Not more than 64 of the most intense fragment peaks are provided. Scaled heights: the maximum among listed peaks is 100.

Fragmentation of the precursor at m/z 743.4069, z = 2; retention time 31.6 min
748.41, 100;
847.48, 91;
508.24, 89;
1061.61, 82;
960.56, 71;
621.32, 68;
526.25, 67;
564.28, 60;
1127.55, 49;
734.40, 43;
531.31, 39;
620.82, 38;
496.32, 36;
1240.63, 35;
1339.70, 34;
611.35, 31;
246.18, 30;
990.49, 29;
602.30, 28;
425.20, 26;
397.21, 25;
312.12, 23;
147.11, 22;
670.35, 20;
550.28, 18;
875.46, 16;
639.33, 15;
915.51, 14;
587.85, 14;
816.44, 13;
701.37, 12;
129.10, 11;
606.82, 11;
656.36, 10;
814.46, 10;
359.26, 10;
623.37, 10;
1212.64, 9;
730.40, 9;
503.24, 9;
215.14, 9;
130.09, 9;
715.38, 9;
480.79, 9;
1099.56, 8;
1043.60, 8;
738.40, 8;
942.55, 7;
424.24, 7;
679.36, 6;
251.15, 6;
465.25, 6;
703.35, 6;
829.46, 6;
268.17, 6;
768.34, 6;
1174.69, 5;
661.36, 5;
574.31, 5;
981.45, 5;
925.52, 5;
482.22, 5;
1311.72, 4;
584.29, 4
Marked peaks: y6 = 748.41, y7 = 847.48, b5-H2O = 508.24, y9 = 1061.61, y8 = 960.56, b6-H2O = 621.32, b5 = 526.25, b10++ = 564.28, b10 = 1127.55, precursor-H2O++ = 734.40, y9++ = 531.31, b11++ = 620.82, y4 = 496.32, b11 = 1240.63, b12 = 1339.70, y5 = 611.35, y2 = 246.18, b9 = 990.49, b4 = 425.20, a4 = 397.21, b3 = 312.12, y1 = 147.11, b12++ = 670.35, b8 = 875.46, b6 = 639.33, y10++ = 587.85, y1-H2O = 129.10, y3 = 359.26, y11++ = 623.37, a11 = 1212.64, y6-H2O = 730.40, internal HDHL = 503.24, internal LT = 215.14, y1-NH3 = 130.09, y8++ = 480.79, y9-H2O = 1043.60, b7 = 738.40, y8-H2O = 942.55, y7++ = 424.24, internal HL = 251.15, internal LVHD = 465.25, y7-H2O = 829.46, y10 = 1174.69, b12-H2O++ = 661.36
First choice: [Gln->pyro-Glu]-QEALTLVHDHLVK
Conf.: confident, 99%
Elemental formula: C67H108N18O20; Theoretical neutral mass: 1484.7987 Da; Mass error: +0.3 ppm; Backbone bonds with an ion: 11 of 12; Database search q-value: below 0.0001; Source protein: Putative ABC transporter-binding protein (FEAC_27220, A0A0D8FQH5); Species: Ferrimicrobium acidiphilum; Precursor neutral mass: 1484.799 Da; Order not shown by the fragments: Q1-E2

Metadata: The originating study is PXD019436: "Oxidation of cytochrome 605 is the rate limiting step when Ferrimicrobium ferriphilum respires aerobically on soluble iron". Sample origin: Ferrimicrobium acidiphilum DSM 19497. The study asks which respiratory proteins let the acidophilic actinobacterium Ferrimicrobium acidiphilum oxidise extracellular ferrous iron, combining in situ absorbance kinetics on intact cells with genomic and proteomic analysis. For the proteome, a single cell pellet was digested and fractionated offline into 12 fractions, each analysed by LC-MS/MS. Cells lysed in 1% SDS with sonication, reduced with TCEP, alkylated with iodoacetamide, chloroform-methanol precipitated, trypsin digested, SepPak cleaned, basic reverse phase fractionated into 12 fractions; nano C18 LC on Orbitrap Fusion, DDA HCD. Recorded for this sample: strain: DSM 19497; material: cells. The peptides come from proteins digested with trypsin. Spectra from Orbitrap Fusion, fragmentation method HCD.